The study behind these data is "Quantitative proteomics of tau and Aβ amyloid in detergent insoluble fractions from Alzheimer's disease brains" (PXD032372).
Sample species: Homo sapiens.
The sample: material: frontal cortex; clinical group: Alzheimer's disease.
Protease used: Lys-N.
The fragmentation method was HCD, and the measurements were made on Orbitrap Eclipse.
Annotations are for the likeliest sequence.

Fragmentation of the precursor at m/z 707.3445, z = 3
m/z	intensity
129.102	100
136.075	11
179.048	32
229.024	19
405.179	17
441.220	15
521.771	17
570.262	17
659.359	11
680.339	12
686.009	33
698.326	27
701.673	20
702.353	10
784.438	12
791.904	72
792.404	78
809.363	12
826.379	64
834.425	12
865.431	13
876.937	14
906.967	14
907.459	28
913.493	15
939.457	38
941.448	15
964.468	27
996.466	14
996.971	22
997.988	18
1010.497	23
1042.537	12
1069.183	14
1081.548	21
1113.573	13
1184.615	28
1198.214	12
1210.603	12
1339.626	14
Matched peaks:
m/z 791.904: y(15)^2+
m/z 865.431: y(16)^2+
m/z 996.466: y(18)^2+
m/z 702.353: b(12)^2+
m/z 964.468: y(18)-CH4SO^2+
m/z 686.009: precursor-CH4SO^3+
m/z 701.673: precursor-NH3^3+
m/z 136.075: imm. Y
m/z 792.404: y(15)^2+ isotope
m/z 996.971: y(18)^2+ isotope
Candidate: KDM[Oxidation]FPGPYPRTPEERAAAA
Confidence in the match: low
Other contenders: KEM[Oxidation]TGIWRYLTNAYSRD - very low
The fragments do not clearly separate these candidates.
Neutral mass: 2119.012 Da